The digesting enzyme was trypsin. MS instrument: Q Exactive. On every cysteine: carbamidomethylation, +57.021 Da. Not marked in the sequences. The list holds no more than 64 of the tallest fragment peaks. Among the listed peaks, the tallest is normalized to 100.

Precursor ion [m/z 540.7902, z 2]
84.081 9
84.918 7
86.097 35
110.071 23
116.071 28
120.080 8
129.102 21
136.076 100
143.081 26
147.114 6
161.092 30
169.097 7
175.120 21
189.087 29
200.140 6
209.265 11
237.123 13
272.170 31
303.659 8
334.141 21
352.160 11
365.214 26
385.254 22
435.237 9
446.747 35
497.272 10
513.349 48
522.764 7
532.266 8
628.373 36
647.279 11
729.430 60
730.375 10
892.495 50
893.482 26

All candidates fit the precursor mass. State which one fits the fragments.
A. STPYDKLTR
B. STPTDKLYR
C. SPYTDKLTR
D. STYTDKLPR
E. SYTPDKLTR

It's D: STYTDKLPR. The number of matched b and y ions is 5 for A, 5 for B, 2 for C, 11 for D and 4 for E.

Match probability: 99%
Peak identities: 175.120: y1; 272.170: y2; 385.254: y3; 513.349: y4; 628.373: y5; 729.430: y6; 365.214: y6²⁺; 892.495: y7; 446.747: y7²⁺; 497.272: y8²⁺; 189.087: b2; 334.141: b3-H2O; 161.092: a2; 532.266: precursor-NH3²⁺; 84.081: immonium K-NH3; 86.097: immonium L/I; 136.076: immonium Y